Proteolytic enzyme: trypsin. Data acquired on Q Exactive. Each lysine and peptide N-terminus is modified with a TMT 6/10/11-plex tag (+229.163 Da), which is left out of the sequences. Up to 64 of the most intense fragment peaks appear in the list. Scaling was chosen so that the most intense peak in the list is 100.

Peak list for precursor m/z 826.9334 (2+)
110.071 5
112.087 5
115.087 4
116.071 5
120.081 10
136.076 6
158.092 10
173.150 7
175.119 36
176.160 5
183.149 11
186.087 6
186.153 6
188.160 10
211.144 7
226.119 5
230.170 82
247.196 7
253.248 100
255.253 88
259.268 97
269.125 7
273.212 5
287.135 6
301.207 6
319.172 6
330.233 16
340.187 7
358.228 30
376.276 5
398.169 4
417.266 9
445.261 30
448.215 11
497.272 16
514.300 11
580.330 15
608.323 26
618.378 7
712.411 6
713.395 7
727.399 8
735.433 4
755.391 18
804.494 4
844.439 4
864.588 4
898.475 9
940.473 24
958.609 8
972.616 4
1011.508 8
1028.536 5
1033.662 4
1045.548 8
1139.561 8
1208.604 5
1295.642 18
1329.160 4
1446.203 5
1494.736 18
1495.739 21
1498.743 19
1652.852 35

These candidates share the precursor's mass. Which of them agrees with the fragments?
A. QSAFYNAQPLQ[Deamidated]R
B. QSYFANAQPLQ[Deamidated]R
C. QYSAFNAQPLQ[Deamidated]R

B, i.e. QSYFANAQPLQ[Deamidated]R.

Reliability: very strong
Marked peaks: immonium R-NH3 112.09, immonium F 120.08, immonium Y 136.08, y1-NH3 158.09, y1 175.12, cleaved tag 230.17, y2-NH3 287.14, a1 330.23, internal-PLQ[Deamidated] 340.19, b1 358.23, internal-SYF 398.17, a2 417.27, b2 445.26, y4-NH3 497.27, y4 514.30, a3 580.33, b3 608.32, y6 713.40, a4 727.40, b4 755.39, y8 898.48, b6 940.47, b7 1011.51, y9 1045.55, b8 1139.56, y10 1208.60, y11 1295.64, precursor 1652.85